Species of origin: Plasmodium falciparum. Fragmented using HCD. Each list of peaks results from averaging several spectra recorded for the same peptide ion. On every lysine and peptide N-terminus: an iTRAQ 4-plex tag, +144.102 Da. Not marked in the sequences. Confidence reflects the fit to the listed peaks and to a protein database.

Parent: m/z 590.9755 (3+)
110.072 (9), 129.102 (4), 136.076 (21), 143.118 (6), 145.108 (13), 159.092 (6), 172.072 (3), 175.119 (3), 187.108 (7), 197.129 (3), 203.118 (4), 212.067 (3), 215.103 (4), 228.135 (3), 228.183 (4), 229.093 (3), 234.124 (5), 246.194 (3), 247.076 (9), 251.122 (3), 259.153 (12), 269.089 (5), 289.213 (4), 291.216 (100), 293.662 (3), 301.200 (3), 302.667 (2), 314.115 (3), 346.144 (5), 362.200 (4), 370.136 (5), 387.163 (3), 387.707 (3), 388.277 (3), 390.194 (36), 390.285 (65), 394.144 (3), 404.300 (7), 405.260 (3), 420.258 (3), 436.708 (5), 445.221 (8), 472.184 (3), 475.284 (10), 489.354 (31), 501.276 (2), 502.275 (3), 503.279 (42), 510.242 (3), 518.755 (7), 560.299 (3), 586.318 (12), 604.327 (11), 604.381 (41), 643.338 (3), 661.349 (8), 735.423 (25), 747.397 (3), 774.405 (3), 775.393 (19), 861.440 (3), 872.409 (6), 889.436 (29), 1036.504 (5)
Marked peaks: 291.216 is y1 | 390.285 is y2 | 489.354 is y3 | 604.381 is y4 | 735.423 is y5 | 259.153 is b1 | 390.194 is b2 | 503.279 is b3 | 604.327 is b4 | 661.349 is b5 | 775.393 is b6 | 889.436 is b7 | 1036.504 is b8 | 586.318 is b4-H2O | 643.338 is b5-H2O | 872.409 is b7-NH3 | 362.200 is a2 | 475.284 is a3 | 747.397 is a6 | 861.440 is a7 | 172.072 is GN internal | 187.108 is DV-CO internal | 215.103 is DV internal | 229.093 is NN internal | 247.076 is MD internal | 346.144 is MDV internal | 387.163 is TGNN internal | 394.144 is FMD internal | 145.108 is cleaved tag
Peptide: NMITGNNFMDVVK
Confidence: 99%
Formula: C71[13C]6H127N19[15N]2O22S2
Calculated mass: 1769.9048 Da
Bond coverage: 12 of 12
Source protein: Merozoite surface protein 9 (MSP9, Q8I5D2)
Protein's organism: Plasmodium falciparum